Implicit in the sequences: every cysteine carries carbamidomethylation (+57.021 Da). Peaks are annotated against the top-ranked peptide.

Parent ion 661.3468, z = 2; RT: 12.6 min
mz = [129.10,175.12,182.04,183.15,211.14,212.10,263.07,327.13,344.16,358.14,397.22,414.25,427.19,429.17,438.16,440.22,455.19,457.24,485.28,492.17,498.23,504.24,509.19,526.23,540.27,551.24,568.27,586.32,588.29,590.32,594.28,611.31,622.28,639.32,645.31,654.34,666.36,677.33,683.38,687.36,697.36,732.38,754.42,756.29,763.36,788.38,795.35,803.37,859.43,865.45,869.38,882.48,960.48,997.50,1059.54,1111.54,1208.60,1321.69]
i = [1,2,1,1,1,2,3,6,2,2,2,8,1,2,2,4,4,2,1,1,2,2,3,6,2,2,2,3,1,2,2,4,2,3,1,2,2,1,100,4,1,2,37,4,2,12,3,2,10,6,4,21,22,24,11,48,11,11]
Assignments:
m/z 175.12: y1 +R
m/z 414.25: y4 +PAA
m/z 485.28: y5 +A
m/z 586.32: y6 +T
m/z 683.38: y7 +P
m/z 754.42: y8 +A
m/z 882.48: y9 +Q
m/z 997.50: y10 +D
m/z 1111.54: y11 +N
m/z 1208.60: y12 +P
m/z 211.14: b2 +LP
m/z 440.22: b4 +ND
m/z 568.27: b5 +Q
m/z 397.22: y4-NH3
m/z 666.36: y7-NH3
m/z 865.45: y9-NH3
m/z 551.24: b5-NH3
m/z 622.28: b6-NH3
m/z 183.15: a2
m/z 1321.69: parent
m/z 212.10: internal PN
m/z 327.13: internal PND
m/z 429.17: internal NDQA
m/z 455.19: internal PNDQ
m/z 526.23: internal PNDQA
Interpretation: LPNDQAPTAPAAR
Confidence in the match: 99%
Other candidates: -
Modified residues: none; Formula: C56H92N18O19; Calculated monoisotopic mass: 1320.6786 Da; Precursor error: +0.3 ppm; Intensity explained: 72%; Bond coverage: 10 of 12; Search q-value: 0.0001; Taxon: Chlamydomonas reinhardtii; Residues the ladder does not order: P10-A12

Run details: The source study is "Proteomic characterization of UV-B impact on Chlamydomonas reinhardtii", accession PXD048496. Sample origin: Chlamydomonas reinhardtii. Experimental condition: material: cells, membrane-enriched pellet; treatment: control (UV-B blocked); time: 16 h; medium: High Salt Medium. Protein cleavage by trypsin. Data were collected on Q Exactive HF.